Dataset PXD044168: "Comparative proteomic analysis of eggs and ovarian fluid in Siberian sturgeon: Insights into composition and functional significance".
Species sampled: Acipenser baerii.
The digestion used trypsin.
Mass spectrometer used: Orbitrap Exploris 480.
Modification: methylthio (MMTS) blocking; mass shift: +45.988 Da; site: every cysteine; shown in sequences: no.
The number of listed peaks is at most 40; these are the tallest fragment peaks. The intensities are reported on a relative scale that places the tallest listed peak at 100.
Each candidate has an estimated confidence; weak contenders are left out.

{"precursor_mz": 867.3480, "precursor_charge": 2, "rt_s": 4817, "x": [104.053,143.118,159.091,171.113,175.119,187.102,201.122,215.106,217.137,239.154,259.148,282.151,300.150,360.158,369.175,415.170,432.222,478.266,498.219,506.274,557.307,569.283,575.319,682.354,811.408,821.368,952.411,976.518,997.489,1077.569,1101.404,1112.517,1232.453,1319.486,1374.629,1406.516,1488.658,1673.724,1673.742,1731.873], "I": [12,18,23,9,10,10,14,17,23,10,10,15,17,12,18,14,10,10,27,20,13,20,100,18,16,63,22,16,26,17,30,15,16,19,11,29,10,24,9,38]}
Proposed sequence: VDISSMCMPCPPAYK
Assignment confidence: 99%
Modifications: only the fixed ones; Elemental formula: C72H116N16O21S6; Theoretical neutral mass: 1732.6825 Da; Bond coverage: 9 of 14; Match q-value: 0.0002; Precursor neutral mass: 1732.681 Da; Order not fixed by the main ion series: V1-D2, P9-C10, P12-K15
Fragment assignments: 478.266 -> y4+, 575.319 -> y5+, 821.368 -> y7+, 952.411 -> y8+, 1101.404 -> y9+, 1232.453 -> y10+, 1319.486 -> y11+, 1406.516 -> y12+, 215.106 -> b2+, 104.053 -> Imm-M